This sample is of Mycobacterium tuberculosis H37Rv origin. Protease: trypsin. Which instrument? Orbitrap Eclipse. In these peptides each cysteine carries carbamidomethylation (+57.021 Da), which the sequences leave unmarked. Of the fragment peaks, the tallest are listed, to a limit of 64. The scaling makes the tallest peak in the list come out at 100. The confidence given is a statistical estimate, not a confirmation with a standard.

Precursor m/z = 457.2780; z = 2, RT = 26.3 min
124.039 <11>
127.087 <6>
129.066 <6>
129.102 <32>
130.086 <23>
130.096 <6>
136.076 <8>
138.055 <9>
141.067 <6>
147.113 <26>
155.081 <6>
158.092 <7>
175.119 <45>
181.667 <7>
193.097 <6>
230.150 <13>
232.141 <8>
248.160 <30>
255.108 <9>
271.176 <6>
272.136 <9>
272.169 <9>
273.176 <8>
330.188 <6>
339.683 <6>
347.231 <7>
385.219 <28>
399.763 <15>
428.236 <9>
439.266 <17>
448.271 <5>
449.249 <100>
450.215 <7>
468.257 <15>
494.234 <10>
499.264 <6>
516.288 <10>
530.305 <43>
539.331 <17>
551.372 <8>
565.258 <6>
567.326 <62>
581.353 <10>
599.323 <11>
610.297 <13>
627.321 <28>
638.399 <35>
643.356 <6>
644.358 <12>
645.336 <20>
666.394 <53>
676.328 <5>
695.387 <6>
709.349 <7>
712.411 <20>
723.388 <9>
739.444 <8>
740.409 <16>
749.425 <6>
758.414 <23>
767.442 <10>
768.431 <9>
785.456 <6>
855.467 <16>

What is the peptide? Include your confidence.
DRPVVVTK
Est. probability: 99%

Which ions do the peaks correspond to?
129.10: y1-H2O, 130.09: y1-NH3, 147.11: y1, 230.15: y2-H2O, 248.16: y2, 255.11: b2-NH3, 272.14: b2, 347.23: y3, 399.76: y7++, 448.27: p-H2O++, 468.26: b4, 539.33: a5, 567.33: b5, 638.40: a6, 666.39: b6, 739.44: a7, 749.43: b7-H2O, 767.44: b7
Further peaks fit a co-eluting peptide: RIDNQLR (2+, m/z 457.76): 175.12: y1, 385.22: b3, 499.26: b4, 530.31: y4, 627.32: b5, 645.34: y5, 740.41: b6, 758.41: y6